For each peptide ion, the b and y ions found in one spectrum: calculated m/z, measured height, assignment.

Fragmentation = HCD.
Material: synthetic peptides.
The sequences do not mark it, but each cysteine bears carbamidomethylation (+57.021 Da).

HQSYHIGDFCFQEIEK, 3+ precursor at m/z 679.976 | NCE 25
147.113	33	y1
266.125	24	b2
276.155	13	y2
327.143	62	b5++
383.685	25	b6++
389.239	9	y3
412.196	14	b7++
469.709	41	b8++
518.282	9	y4
543.244	14	b9++
623.259	48	b10++
646.341	8	y5
653.279	51	b5
693.324	30	y11++
760.822	29	b12++
793.409	13	y6
825.344	100	b13++
881.886	36	b14++
886.901	51	y14++
946.407	27	b15++
950.930	43	y15++
953.440	26	y7
1100.508	27	y8
1215.535	9	y9
1272.557	52	y10
1385.641	11	y11

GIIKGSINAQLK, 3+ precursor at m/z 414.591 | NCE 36
147.113	77	y1
171.113	54	b2
230.150	3	y4++
260.197	100	y2
284.197	15	b3
287.171	8	y5++
388.255	23	y3
412.292	3	b4
459.293	73	y4
469.313	5	b5
479.788	27	y9++
556.345	74	b6
573.336	85	y5
686.420	5	y6
773.452	13	y7
830.473	90	y8
958.568	9	y9

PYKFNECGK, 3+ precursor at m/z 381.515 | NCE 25
147.113	4	y1
204.134	8	y2
261.123	4	b2
268.647	2	b4++
325.668	2	b5++
364.165	21	y3
389.218	2	b3
390.190	1	b6++
441.711	34	y7++
470.205	2	b7++
493.208	14	y4
498.716	2	b8++
523.242	100	y8++
536.287	9	b4
607.250	16	y5
650.330	1	b5
754.319	62	y6
779.372	2	b6
882.414	5	y7

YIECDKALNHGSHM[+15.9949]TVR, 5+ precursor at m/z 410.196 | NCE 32
175.119	95	y1
261.639	6	y4++
274.187	66	y2
277.155	18	b2
314.152	15	y8+++
330.168	18	y5++
352.166	10	y9+++
373.684	8	y6++
375.235	100	y3
402.195	71	y7++
406.197	9	b3
413.540	8	y11+++
456.238	16	y12+++
470.725	53	y8++
494.581	9	y13+++
522.270	44	y4
527.746	30	y9++
547.924	26	y14+++
584.288	23	y10++
590.939	19	y15+++
619.807	39	y11++
659.329	19	y5
683.854	12	y12++
741.368	22	y13++
746.361	17	y6
803.383	39	y7
940.442	10	y8

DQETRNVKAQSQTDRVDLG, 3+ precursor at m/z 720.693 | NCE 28
189.123	13	y2
244.093	40	b2
372.667	4	b6++
373.135	7	b3
486.249	8	b8++
495.746	5	y9++
521.767	47	b9++
559.320	23	y5
585.797	30	b10++
629.313	11	b11++
630.284	5	b5
659.341	12	y12++
674.347	22	y6
693.342	8	b12++
743.866	7	b13++
744.327	19	b6
775.394	52	y7
801.379	15	b14++
843.396	73	b7
879.430	5	b15++
894.472	14	y16++
903.453	34	y8
928.964	8	b16++
958.993	25	y17++
971.490	34	b8
986.478	26	b17++
990.485	100	y9
1042.528	15	b9
1118.544	39	y10
1189.581	46	y11

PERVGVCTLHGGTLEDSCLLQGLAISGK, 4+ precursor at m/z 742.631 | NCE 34
147.113	18	y1
204.134	32	y2
227.103	4	b2
270.150	4	b5++
291.166	100	y3
383.204	6	b3
399.700	2	b7++
404.250	39	y4
443.771	4	y9++
450.224	6	b8++
455.563	3	b13+++
475.287	40	y5
536.272	6	b15+++
539.294	4	b5
574.614	35	b16+++
575.295	24	b10++
580.329	4	y11++
588.372	14	y6
603.625	12	b17+++
603.806	7	b11++
632.317	12	b12++
638.362	6	b6
645.393	98	y7
682.841	28	b13++
690.361	23	y20+++
739.383	35	b14++
773.452	51	y8
794.051	5	b22+++
802.422	4	y15++
803.904	44	b15++
829.417	4	y24+++
855.425	5	b24+++
861.417	59	b16++
886.536	39	y9
904.933	26	b17++
914.474	4	y26+++
984.949	29	b18++
999.620	6	y10
1012.524	14	b9
1041.491	19	b19++
1149.583	14	b10
1159.650	4	y11

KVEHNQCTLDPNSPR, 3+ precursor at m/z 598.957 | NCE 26
175.119	1	y1
228.171	1	b2
272.172	3	y2
285.653	23	y5++
304.661	1	b5++
343.167	6	y6++
357.213	3	b3
359.204	2	y3
368.690	10	b6++
399.709	1	y7++
448.706	14	b7++
450.233	1	y8++
473.247	4	y4
494.272	7	b4
499.230	24	b8++
530.248	3	y9++
555.772	24	b9++
570.299	100	y5
594.277	2	y10++
608.315	3	b5
613.285	79	b10++
651.299	2	y11++
661.812	1	b11++
685.326	42	y6
718.833	1	b12++
719.828	7	y12++
736.374	4	b6
762.349	1	b13++
784.350	5	y13++
798.410	17	y7
810.875	1	b14++
833.884	7	y14++
896.404	3	b7
899.458	11	y8
997.452	3	b8
1059.489	6	y9
1110.536	2	b9
1187.547	1	y10
1225.563	7	b10

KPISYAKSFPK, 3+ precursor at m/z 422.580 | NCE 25
147.113	10	y1
226.155	4	b2
244.166	12	y2
295.171	2	b5++
303.684	1	y5++
339.203	2	y6++
339.239	1	b3
391.234	3	y3
394.737	1	b7++
420.734	1	y7++
426.271	2	b4
464.250	4	y8++
478.266	12	y4
511.787	7	b9++
520.792	10	y9++
560.313	7	b10++
569.319	100	y10++
589.334	5	b5
606.361	7	y5
660.372	5	b6
677.398	4	y6
788.466	1	b7
840.461	4	y7
927.493	21	y8
1022.567	1	b9
1040.578	1	y9

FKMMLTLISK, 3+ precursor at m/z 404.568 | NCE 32
147.113	40	y1
234.145	100	y2
276.171	10	b2
347.229	49	y3
407.211	20	b3
460.313	22	y4
538.252	20	b4
561.361	32	y5

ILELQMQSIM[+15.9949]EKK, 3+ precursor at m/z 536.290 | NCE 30
147.113	12	y1
227.175	40	b2
275.208	15	y2
356.218	15	b3
404.250	5	y3
440.234	2	y7++
505.754	7	y8++
551.286	12	y4
569.783	21	y9++
597.361	4	b5
626.325	44	y10++
664.370	8	y5
690.847	100	y11++
747.389	79	y12++
751.402	37	y6
879.460	26	y7
1010.501	45	y8
1138.559	12	y9
1251.644	2	y10

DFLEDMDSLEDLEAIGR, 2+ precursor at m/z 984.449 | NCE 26
175.119	6	y1
232.140	100	y2
263.103	60	b2
345.224	26	y3
376.187	38	b3
416.262	48	y4
505.229	21	b4
545.304	23	y5
620.256	23	b5
658.388	13	y6
751.297	15	b6
773.415	34	y7
853.401	20	y15++
866.324	5	b7
902.458	68	y8
953.356	20	b8
1015.542	34	y9
1102.574	56	y10
1195.482	4	b10
1217.601	72	y11
1310.509	5	b11
1348.641	36	y12
1423.593	4	b12
1463.668	64	y13
1592.711	41	y14
1623.673	6	b14
1736.757	5	b15

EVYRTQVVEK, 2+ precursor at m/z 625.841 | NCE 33
147.113	52	y1
229.118	12	b2
276.155	44	y2
375.224	23	y3
389.198	12	b6++
438.732	8	b7++
474.292	6	y4
488.267	1	b8++
511.785	3	y8++
548.283	9	b4
561.319	6	y9++
602.351	2	y5
649.330	9	b5
703.398	6	y6
777.389	66	b6
876.457	100	b7
975.526	66	b8
1022.563	15	y8
1104.568	42	b9

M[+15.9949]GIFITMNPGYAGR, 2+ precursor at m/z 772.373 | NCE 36
175.119	40	y1
205.064	50	b2
303.178	7	y3
318.148	100	b3
465.217	4	b4
523.262	6	y5
620.315	45	y6
734.358	26	y7
865.398	18	y8
966.446	68	y9
1079.530	37	y10
1226.599	48	y11